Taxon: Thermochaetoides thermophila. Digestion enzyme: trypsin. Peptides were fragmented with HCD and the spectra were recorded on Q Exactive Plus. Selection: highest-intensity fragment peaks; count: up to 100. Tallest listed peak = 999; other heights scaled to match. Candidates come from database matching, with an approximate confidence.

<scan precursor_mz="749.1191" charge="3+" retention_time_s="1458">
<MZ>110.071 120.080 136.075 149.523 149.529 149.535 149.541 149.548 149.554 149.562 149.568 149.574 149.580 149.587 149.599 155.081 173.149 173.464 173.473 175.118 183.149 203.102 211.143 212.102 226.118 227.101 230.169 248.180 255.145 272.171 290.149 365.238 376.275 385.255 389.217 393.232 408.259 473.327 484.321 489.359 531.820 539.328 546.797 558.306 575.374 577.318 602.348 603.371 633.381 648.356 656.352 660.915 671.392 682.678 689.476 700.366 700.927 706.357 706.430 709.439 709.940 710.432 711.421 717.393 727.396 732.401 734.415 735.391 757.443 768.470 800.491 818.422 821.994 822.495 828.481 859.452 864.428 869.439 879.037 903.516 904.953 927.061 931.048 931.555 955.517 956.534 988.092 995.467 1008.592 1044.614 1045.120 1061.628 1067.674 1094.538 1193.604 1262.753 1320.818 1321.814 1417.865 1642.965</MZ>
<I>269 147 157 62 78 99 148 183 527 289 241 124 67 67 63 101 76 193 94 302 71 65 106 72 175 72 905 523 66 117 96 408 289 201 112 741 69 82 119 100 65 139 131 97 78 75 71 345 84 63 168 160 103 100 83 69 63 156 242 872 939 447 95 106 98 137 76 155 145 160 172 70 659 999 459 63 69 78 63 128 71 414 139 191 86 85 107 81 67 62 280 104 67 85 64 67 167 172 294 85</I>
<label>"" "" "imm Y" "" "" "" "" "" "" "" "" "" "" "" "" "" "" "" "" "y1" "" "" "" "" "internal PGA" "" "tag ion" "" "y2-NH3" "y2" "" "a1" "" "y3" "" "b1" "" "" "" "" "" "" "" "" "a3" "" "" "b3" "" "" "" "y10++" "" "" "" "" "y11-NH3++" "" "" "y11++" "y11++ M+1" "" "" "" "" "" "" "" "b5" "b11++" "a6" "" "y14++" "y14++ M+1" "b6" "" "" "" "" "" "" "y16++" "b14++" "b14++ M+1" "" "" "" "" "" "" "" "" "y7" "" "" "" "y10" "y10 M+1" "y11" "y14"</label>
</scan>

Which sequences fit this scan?
[TMT6plex]-YPLPGAPPGVK[TMT6plex]PVEIPR 99%